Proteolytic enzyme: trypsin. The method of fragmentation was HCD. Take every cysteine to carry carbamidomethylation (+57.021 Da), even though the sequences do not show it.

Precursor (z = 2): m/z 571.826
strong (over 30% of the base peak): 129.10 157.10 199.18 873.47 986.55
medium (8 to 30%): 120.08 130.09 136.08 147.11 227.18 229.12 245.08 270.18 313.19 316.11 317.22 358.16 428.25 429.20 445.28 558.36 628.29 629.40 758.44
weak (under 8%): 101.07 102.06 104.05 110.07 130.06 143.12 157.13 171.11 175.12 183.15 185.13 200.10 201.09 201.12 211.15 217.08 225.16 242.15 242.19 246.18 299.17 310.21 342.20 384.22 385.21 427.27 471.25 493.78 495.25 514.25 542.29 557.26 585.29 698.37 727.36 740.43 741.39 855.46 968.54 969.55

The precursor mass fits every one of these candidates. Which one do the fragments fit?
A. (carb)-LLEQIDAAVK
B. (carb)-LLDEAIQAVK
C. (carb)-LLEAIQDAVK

B
How many b and y ions does each candidate match? 8 for A, 16 for B and 8 for C.

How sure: confident, 99%
Fragment ions:
Q immonium 101.07
E immonium 102.06
a1 129.10
y1-NH3 130.09
AV-CO internal 143.12
y1 147.11
b1 157.10
AI-CO internal 157.13
AV internal 171.11
AI internal 185.13
QA internal 200.10
EA internal 201.09
LD-CO internal 201.12
DE-CO internal 217.08
LD internal 229.12
IQ internal 242.15
a2 242.19
DE internal 245.08
y2 246.18
b2 270.18
QAV internal 299.17
AIQ internal 313.19
DEA internal 316.11
y3 317.22
LDE internal 358.16
AIQA internal 384.22
b3 385.21
y4-H2O 427.27
y4-NH3 428.25
LDEA internal 429.20
y4 445.28
y9++ 493.78
b4 514.25
y5 558.36
b5 585.29
y6 629.40
b6 698.37
y7-H2O 740.43
y7 758.44
y8-H2O 855.46
y8 873.47
y9-H2O 968.54
y9 986.55